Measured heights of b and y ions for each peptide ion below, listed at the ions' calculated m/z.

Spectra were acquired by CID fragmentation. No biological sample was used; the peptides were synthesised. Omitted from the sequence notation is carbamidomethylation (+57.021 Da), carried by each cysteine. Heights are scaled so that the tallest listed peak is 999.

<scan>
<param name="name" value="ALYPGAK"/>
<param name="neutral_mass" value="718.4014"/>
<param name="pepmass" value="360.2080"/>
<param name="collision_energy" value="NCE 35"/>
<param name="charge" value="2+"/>
<mz_array>185.128 218.150 268.147 275.171 324.689 348.192 372.224 445.245 502.266 535.287 573.303 648.372</mz_array>
<intensity_array>999 3 131 80 81 236 706 8 4 953 16 88</intensity_array>
<ann>"b2" "y2" "y5++" "y3" "y6++" "b3" "y4" "b4" "b5" "y5" "b6" "y6"</ann>
</scan>

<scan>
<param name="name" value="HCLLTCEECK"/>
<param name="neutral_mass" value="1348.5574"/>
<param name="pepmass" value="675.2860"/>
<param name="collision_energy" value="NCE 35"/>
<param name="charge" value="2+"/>
<mz_array>298.097 307.143 313.160 363.133 393.175 411.181 413.657 436.186 457.697 470.199 522.218 524.265 565.229 602.233 625.313 725.259 785.343 826.307 914.386 939.391 1043.428 1052.475 1203.459 1212.506</mz_array>
<intensity_array>489 268 15 1 253 159 6 66 5 15 14 248 67 8 77 224 62 656 166 630 376 999 103 577</intensity_array>
<ann>"b2" "y2" "b5++" "y5++" "b6++" "b3" "y6++" "y3" "b7++" "y7++" "b8++" "b4" "y4" "b9++" "b5" "y5" "b6" "y6" "b7" "y7" "b8" "y8" "b9" "y9"</ann>
</scan>

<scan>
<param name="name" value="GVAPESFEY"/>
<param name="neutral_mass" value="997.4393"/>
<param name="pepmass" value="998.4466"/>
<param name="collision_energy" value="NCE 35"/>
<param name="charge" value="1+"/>
<mz_array>311.124 325.187 454.230 458.192 541.262 545.224 674.267 688.330 771.320 817.373 842.357 941.425</mz_array>
<intensity_array>4 2 17 6 33 17 6 143 999 264 330 1</intensity_array>
<ann>"y2" "b4" "b5" "y3" "b6" "y4" "y5" "b7" "y6" "b8" "y7" "y8"</ann>
</scan>

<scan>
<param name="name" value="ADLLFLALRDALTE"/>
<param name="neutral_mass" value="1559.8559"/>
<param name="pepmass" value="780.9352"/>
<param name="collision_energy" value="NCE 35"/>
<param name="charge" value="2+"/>
<mz_array>249.108 300.155 362.192 409.224 413.239 433.229 444.743 501.285 507.311 548.256 560.308 574.819 631.361 656.885 673.392 687.903 704.357 707.409 744.429 745.417 817.441 857.513 888.479 1001.563 1013.614 1128.641 1148.631 1199.678 1261.715 1312.762 1374.799 1413.810</mz_array>
<intensity_array>214 33 105 1 36 10 2 2 15 74 78 3 23 194 133 36 212 680 194 56 175 205 144 96 390 188 66 733 7 999 1 28</intensity_array>
<ann>"y2" "b3" "y3" "y7++" "b4" "y4" "y8++" "y9++" "b9++" "y5" "b5" "y10++" "y11++" "b12++" "b6" "y12++" "y6" "b13++" "b7" "y13++" "y7" "b8" "y8" "y9" "b9" "b10" "y10" "b11" "y11" "b12" "y12" "b13"</ann>
</scan>

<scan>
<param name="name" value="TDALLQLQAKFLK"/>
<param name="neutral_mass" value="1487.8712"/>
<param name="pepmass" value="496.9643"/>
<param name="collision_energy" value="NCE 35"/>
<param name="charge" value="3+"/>
<mz_array>147.113 204.136 217.082 260.197 268.184 288.119 303.702 367.732 401.203 407.265 424.274 488.303 514.287 535.360 544.845 601.387 606.397 615.348 636.906 642.346 671.890 694.419 734.456 755.430 847.540 883.488 954.525 975.599 1082.620 1088.683 1229.689</mz_array>
<intensity_array>1 1 120 4 1 59 2 6 36 6 19 77 12 3 487 287 7 2 999 4 2 84 5 2 5 1 1 1 1 1 1</intensity_array>
<ann>"y1" "y3++" "b2" "y2" "y4++" "b3" "y5++" "y6++" "b4" "y3" "y7++" "y8++" "b5" "y4" "y9++" "y10++" "y5" "b11++" "y11++" "b6" "b12++" "y12++" "y6" "b7" "y7" "b8" "b9" "y8" "b10" "y9" "b11"</ann>
</scan>

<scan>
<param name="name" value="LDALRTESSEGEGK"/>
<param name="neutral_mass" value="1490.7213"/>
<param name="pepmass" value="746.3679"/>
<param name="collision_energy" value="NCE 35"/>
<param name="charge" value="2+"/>
<mz_array>229.118 300.155 333.177 347.156 390.198 400.219 411.677 413.239 462.201 487.251 519.241 540.252 551.772 569.341 580.283 596.794 606.273 632.312 644.804 670.388 673.315 689.826 693.305 799.431 822.348 886.463 923.395 973.495 1079.496 1102.537 1159.559 1192.580 1263.618 1288.602 1345.623 1378.645</mz_array>
<intensity_array>7 17 11 1 111 2 1 6 2 3 30 10 4 36 10 17 36 999 11 15 13 49 119 111 19 43 69 35 15 165 47 6 5 250 67 1</intensity_array>
<ann>"b2" "b3" "y3" "y7++" "y4" "b7++" "y8++" "b4" "y9++" "b9++" "y5" "y10++" "b10++" "b5" "b11++" "y11++" "y6" "y12++" "b12++" "b6" "b13++" "y13++" "y7" "b7" "y8" "b8" "y9" "b9" "y10" "b10" "b11" "y11" "y12" "b12" "b13" "y13"</ann>
</scan>

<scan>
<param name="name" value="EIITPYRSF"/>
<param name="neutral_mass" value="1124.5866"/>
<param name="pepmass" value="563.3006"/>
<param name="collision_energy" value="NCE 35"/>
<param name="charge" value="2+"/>
<mz_array>166.086 243.134 253.118 335.171 356.218 385.695 409.219 442.237 457.266 480.761 498.779 554.318 572.283 669.336 717.382 770.383 873.483 883.467 960.515 996.551</mz_array>
<intensity_array>32 393 63 59 83 113 33 49 156 83 29 680 27 999 5 360 22 160 55 2</intensity_array>
<ann>"y1" "b2" "y2" "y5++" "b3" "y6++" "y3" "y7++" "b4" "b8++" "y8++" "b5" "y4" "y5" "b6" "y6" "b7" "y7" "b8" "y8"</ann>
</scan>

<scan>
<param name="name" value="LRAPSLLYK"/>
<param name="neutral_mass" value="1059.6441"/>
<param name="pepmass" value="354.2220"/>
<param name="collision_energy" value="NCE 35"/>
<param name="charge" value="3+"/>
<mz_array>147.113 171.118 212.134 219.645 263.161 268.676 270.192 310.176 319.703 341.230 360.718 376.245 396.237 423.260 438.282 457.777 474.287 525.314 536.344 623.376 638.398 720.429 751.482 791.466</mz_array>
<intensity_array>30 6 248 35 200 237 37 838 468 77 6 280 33 999 4 24 44 254 187 37 151 3 5 1</intensity_array>
<ann>"y1" "b3++" "y3++" "b4++" "b5++" "y4++" "b2" "y2" "b6++" "b3" "y6++" "b7++" "y7++" "y3" "b4" "b8++" "y8++" "b5" "y4" "y5" "b6" "y6" "b7" "y7"</ann>
</scan>

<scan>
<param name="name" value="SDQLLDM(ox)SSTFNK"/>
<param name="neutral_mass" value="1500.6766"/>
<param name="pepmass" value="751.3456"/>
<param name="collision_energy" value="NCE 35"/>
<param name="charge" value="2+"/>
<mz_array>261.156 331.125 342.172 408.224 415.689 444.209 473.203 509.272 557.293 586.287 596.304 650.316 672.320 683.336 707.830 819.355 830.371 906.387 945.398 993.419 1058.482 1094.467 1171.566 1241.535 1299.625 1355.578</mz_array>
<intensity_array>85 107 1 133 1 213 2 204 341 9 184 224 105 216 10 110 200 107 999 92 586 80 195 119 5 97</intensity_array>
<ann>"y2" "b3" "y6++" "y3" "y7++" "b4" "y8++" "y4" "b5" "y10++" "y5" "y11++" "b6" "y6" "y12++" "b7" "y7" "b8" "y8" "b9" "y9" "b10" "y10" "b11" "y11" "b12"</ann>
</scan>

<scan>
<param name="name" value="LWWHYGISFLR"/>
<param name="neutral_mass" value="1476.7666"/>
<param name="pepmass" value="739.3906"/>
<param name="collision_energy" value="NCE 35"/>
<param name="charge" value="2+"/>
<mz_array>288.203 300.171 318.197 422.200 428.240 435.271 486.250 496.769 522.259 522.303 589.809 623.309 635.388 652.335 682.849 692.409 786.372 843.394 855.472 956.478 992.531 1043.510 1178.611 1190.578 1303.662 1364.690</mz_array>
<intensity_array>38 176 3 15 10 78 58 311 239 239 999 227 109 53 354 780 294 76 905 181 746 47 406 23 67 3</intensity_array>
<ann>"y2" "b2" "y5++" "b6++" "y7++" "y3" "b3" "y8++" "b8++" "y4" "y9++" "b4" "y5" "b10++" "y10++" "y6" "b5" "b6" "y7" "b7" "y8" "b8" "y9" "b9" "b10" "y10"</ann>
</scan>

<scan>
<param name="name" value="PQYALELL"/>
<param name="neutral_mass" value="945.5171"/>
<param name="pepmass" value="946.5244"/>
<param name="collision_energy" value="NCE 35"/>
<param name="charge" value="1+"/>
<mz_array>374.229 389.182 460.219 487.313 558.350 573.303 702.346 721.413 815.430</mz_array>
<intensity_array>1 97 84 2 11 195 577 49 999</intensity_array>
<ann>"y3" "b3" "b4" "y4" "y5" "b5" "b6" "y6" "b7"</ann>
</scan>

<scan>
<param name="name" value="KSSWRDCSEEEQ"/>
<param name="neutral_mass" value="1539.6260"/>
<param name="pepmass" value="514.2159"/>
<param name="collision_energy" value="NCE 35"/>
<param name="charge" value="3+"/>
<mz_array>147.076 152.087 216.134 245.126 276.119 303.166 323.177 380.690 405.162 460.706 489.246 504.222 526.701 534.204 568.743 619.741 633.264 645.347 663.257 697.786 706.773 760.374 781.267 896.294 920.404 1052.395 1136.479 1265.521</mz_array>
<intensity_array>9 1 1 2 8 4 7 10 5 27 18 71 5 9 51 4 177 13 23 999 165 2 2 1 1 1 1 1</intensity_array>
<ann>"y1" "b3++" "b2" "b4++" "y2" "b3" "b5++" "b6++" "y3" "b7++" "b4" "b8++" "y8++" "y4" "b9++" "y9++" "b10++" "b5" "y10++" "b11++" "y11++" "b6" "y6" "y7" "b7" "y8" "b9" "b10"</ann>
</scan>

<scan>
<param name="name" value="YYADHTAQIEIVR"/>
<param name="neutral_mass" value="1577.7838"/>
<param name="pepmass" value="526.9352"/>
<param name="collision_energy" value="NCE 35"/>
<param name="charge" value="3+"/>
<mz_array>175.119 258.661 274.187 315.203 327.134 376.156 379.232 387.271 398.171 411.674 414.751 465.274 475.704 513.198 516.314 532.246 533.804 591.317 596.767 626.836 629.398 650.257 653.309 708.367 751.305 757.457 822.342 828.494 929.541 950.400 1063.484</mz_array>
<intensity_array>16 7 21 36 104 12 17 84 21 27 8 40 143 32 193 12 26 70 77 999 144 13 27 189 3 33 27 15 6 51 8</intensity_array>
<ann>"y1" "y4++" "y2" "y5++" "b2" "b6++" "y6++" "y3" "b3" "b7++" "y7++" "y8++" "b8++" "b4" "y4" "b9++" "y9++" "y10++" "b10++" "y11++" "y5" "b5" "b11++" "y12++" "b6" "y6" "b7" "y7" "y8" "b8" "b9"</ann>
</scan>

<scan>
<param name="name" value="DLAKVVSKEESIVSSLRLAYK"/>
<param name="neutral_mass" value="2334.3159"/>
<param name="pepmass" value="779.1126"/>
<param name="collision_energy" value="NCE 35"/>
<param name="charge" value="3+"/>
<mz_array>229.118 300.155 310.176 357.213 381.213 382.245 421.261 428.250 469.277 494.297 518.811 527.319 550.303 575.353 593.819 618.869 626.387 650.361 650.398 683.390 713.419 743.412 747.912 763.482 786.928 811.959 841.514 843.470 850.515 855.475 905.009 921.520 937.547 954.544 970.557 978.062 1013.581 1018.591 1036.615 1054.110 1095.112 1099.599 1110.652 1149.699 1186.631 1236.731 1299.715 1365.774 1398.784 1485.816 1494.816 1622.911</mz_array>
<intensity_array>33 55 62 16 39 20 11 60 28 44 36 164 44 32 51 105 142 121 121 84 61 129 156 151 6 144 69 53 158 390 999 65 377 998 36 36 389 329 281 119 320 59 8 40 18 50 14 15 13 1 10 1</intensity_array>
<ann>"b2" "b3" "y2" "b7++" "y3" "y6++" "b8++" "b4" "y8++" "y4" "y9++" "b5" "b10++" "y10++" "b11++" "y11++" "b6" "b12++" "y5" "y12++" "b7" "b14++" "y13++" "y6" "b15++" "y14++" "b8" "b16++" "y7" "y15++" "y16++" "b17++" "y8" "y17++" "b9" "b18++" "b19++" "y18++" "y9" "y19++" "b20++" "b10" "y20++" "y10" "b11" "y11" "b12" "y12" "b13" "b14" "y13" "y14"</ann>
</scan>